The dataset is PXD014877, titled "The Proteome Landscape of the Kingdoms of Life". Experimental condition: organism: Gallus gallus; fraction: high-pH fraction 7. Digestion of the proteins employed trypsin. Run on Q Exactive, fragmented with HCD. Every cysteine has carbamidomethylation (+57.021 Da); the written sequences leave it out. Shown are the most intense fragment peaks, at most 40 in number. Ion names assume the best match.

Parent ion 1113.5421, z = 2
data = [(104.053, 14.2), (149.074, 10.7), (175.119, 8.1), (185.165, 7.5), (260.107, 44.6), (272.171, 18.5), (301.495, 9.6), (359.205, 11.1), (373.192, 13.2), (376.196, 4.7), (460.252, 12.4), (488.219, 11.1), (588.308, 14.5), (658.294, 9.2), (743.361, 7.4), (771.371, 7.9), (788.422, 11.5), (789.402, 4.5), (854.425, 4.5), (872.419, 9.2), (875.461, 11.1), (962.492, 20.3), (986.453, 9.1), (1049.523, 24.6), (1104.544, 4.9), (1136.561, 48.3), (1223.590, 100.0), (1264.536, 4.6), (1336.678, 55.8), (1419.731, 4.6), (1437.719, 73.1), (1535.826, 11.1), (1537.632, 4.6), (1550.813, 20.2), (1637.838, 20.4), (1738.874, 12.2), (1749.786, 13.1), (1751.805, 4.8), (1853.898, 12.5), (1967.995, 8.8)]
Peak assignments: {"y1": 175.12, "y2": 272.17, "y3": 359.21, "y4": 460.25, "y5": 588.31, "y7": 788.42, "y8": 875.46, "y9": 962.49, "y10": 1049.52, "y11": 1136.56, "y12": 1223.59, "y13": 1336.68, "y14": 1437.72, "y15": 1550.81, "y16": 1637.84, "y17": 1738.87, "y18": 1853.90, "b2": 260.11, "b3": 373.19, "b4": 488.22, "y14-H2O": 1419.73, "b6-H2O": 658.29, "b7-H2O": 771.37, "b8-H2O": 872.42, "precursor-H2O++": 1104.54, "immonium M": 104.05}
First choice: MQLDTSLTLSSSSSSLQTSPR [good, 90%]
Mods: none
Intensity explained: 85%
Bond coverage: 18 of 20
Protein match: Enhancer of mRNA-decapping protein 4 (EDC4, A0A1D5P1Q3)
Protein's organism: Gallus gallus
Stretches of unproven order: M1-Q2, S15-L16